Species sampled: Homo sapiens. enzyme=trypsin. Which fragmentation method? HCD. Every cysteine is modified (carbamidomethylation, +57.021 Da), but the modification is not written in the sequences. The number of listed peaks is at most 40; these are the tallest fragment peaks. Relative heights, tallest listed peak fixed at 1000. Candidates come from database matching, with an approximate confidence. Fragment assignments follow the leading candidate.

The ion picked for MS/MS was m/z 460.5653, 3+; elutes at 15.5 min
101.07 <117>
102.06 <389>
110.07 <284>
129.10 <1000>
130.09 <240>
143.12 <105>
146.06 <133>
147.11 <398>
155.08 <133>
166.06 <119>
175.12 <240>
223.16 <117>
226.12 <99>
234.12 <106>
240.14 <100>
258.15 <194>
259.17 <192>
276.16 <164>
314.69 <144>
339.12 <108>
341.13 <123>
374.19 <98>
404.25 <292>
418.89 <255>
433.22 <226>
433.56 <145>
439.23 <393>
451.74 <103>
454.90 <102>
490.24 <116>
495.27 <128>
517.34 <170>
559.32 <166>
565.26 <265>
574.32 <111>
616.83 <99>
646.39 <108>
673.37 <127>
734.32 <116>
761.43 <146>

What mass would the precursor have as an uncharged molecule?
Applying (m/z − 1.00728) × 3 yields 1378.674 Da.

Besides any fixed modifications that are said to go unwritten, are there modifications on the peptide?
Yes, this peptide has oxidation on M1.

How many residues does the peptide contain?
Number of residues: 11.

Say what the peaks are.
imm E at 102.06, y1-H2O at 129.10, y1-NH3 at 130.09, y1 at 147.11, y2-H2O at 258.15, y4++ at 259.17, y2 at 276.16, y5-H2O++ at 314.69, y3 at 404.25, p-NH3+++ at 454.90, b4 at 490.24, y8++ at 495.27, y4 at 517.34, y9++ at 559.32, y10++ at 616.83, y5 at 646.39, b6 at 734.32, y6 at 761.43

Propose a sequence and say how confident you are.
M[Oxidation]DKVEDELKEK
Reliability: 99%
Other contenders: none found

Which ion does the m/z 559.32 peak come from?
Assignment for m/z 559.32: y9++, i.e. the last 9 residues (KVEDELKEK), charge 2+.